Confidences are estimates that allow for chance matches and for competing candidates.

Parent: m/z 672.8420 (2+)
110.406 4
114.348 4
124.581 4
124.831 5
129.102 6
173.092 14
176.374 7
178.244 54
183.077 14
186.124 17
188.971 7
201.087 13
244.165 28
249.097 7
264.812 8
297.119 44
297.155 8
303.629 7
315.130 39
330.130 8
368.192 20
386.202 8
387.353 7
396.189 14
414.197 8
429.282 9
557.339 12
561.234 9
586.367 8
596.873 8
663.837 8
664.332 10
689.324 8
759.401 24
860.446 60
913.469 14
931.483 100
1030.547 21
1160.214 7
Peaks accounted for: 244.17 y2 +PK, 429.28 y4 +GK, 557.34 y5 +Q, 759.40 y7 +SD, 860.45 y8 +T, 931.48 y9 +A, 1030.55 y10 +V, 201.09 b2 +EA, 315.13 b3 +N, 414.20 b4 +V, 129.10 y1-H2O, 913.47 y9-H2O, 183.08 b2-H2O, 297.12 b3-H2O, 396.19 b4-H2O, 173.09 a2, 386.20 a4, 663.84 precursor-H2O^2, 664.33 precursor-NH3^2, 186.12 internal-GK
Potential peptides: {"EANVATSDQGKPK": "confident, 99%"}
Modifications: none | Molecular formula: C55H93N17O22 | Calculated monoisotopic mass: 1343.6681 Da | Error: +1.0 ppm | Bond coverage: 8 of 12 | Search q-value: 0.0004 | Measured neutral mass: 1343.669 Da

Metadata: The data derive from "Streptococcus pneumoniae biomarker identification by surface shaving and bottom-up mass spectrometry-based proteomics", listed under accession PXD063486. The sample was obtained from Streptococcus pneumoniae. Recorded for this sample: strain: CCUG 17113; material: intact cells (surface-shaved peptides); medium: Columbia agar with 5% horse blood; time: 18 h (stationary phase); extract: trypsin surface shaving; method: Orbitrap Fusion Lumos, DDA. Digested with trypsin.